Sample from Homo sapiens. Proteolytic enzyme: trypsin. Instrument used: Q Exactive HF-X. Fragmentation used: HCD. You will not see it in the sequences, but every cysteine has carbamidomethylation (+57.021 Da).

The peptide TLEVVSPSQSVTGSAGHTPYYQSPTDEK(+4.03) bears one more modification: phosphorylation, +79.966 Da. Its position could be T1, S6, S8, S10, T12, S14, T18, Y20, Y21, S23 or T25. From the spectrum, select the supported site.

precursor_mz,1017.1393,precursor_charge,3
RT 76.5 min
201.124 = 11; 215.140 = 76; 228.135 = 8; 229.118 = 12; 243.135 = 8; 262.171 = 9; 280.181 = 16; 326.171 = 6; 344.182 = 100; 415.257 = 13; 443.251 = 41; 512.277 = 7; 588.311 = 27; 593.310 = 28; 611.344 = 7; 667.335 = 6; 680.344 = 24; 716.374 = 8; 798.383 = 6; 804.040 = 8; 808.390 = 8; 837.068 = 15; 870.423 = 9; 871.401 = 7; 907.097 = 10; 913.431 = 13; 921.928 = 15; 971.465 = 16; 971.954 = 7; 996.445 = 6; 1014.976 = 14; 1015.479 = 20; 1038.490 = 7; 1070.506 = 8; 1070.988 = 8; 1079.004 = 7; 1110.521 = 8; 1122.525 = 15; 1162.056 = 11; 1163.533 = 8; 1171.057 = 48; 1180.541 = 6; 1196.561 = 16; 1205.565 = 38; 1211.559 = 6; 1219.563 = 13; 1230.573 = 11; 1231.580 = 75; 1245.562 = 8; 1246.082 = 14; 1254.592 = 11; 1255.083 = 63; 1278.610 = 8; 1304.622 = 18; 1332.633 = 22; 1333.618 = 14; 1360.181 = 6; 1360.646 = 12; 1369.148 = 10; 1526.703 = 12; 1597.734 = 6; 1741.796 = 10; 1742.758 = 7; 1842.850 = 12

Supporting ion data: y21++ at 1122.525 and y22++ at 1171.057. Fit: S6, not S8. The ions y19++ at 1014.976, y21++ at 1122.525 and y22++ at 1171.057 fit S6 and not S10. A modification at S6 accounts for b2 at 215.140, b3 at 344.182 and b4 at 443.251, whereas one at T1 does not. The position is S6, as in TLEVVS(+79.97)PSQSVTGSAGHTPYYQSPTDEK(+4.03).

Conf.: secure, 99%
Fragment annotation: {"int. VT": 201.124, "b2": 215.140, "int. EV": 229.118, "int. LE": 243.135, "y2-H2O": 262.171, "y2": 280.181, "b3-H2O": 326.171, "b3": 344.182, "a4": 415.257, "b4": 443.251, "y5": 593.310, "b6-H3PO4": 611.344, "y6": 680.344, "y7": 808.390, "y16++": 871.401, "y17++": 921.928, "y8": 971.465, "y19++": 1014.976, "y19++ isotope": 1015.479, "y20-NH3++": 1070.506, "y20++": 1079.004, "y21++": 1122.525, "y22-H2O++": 1162.056, "y22++": 1171.057, "y23-H3PO4++": 1205.565, "y10": 1231.580, "y24-H3PO4++": 1255.083, "y25-H3PO4++": 1304.622, "y11": 1332.633, "y26-H3PO4++": 1369.148, "y13": 1526.703, "y14": 1597.734, "y16": 1741.796, "y17": 1842.850}